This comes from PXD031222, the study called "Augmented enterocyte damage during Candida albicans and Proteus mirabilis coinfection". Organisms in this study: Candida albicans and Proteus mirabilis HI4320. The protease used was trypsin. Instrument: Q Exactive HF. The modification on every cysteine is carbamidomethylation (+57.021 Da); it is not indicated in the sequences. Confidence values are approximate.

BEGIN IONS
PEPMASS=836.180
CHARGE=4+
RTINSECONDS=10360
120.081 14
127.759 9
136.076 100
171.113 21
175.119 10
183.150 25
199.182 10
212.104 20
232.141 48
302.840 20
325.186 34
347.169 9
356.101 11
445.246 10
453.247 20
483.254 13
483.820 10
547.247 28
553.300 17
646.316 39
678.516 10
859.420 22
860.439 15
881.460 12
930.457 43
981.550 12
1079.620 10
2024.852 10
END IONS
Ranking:
  ASPNLLDGIVVEYYGAPTPLNQVANVVAEDGR (probable, 90%)
Modifications: none; Elemental formula: C148H233N39O49; Calculated mass: 3340.6939 Da; Share of listed intensity explained: 74%; Bonds covered: 10 of 31; Organism: Proteus mirabilis; Observed mass: 3340.691 Da; Residues whose order the peaks leave open: A1-L5, L6-I9, E12-V23, N25-V26, A28-E29
Peak identities: {"Y immonium": 136.076, "internal GI": 171.113, "y1": 175.119, "internal PN": 212.104, "y2": 232.141, "internal PNL": 325.186, "y3": 347.169, "internal PLNQ": 453.247, "b5": 483.254, "y5": 547.247, "internal PNLLD": 553.300, "y6": 646.316, "y8": 859.420, "b9": 881.460, "y9": 930.457, "b11": 1079.620}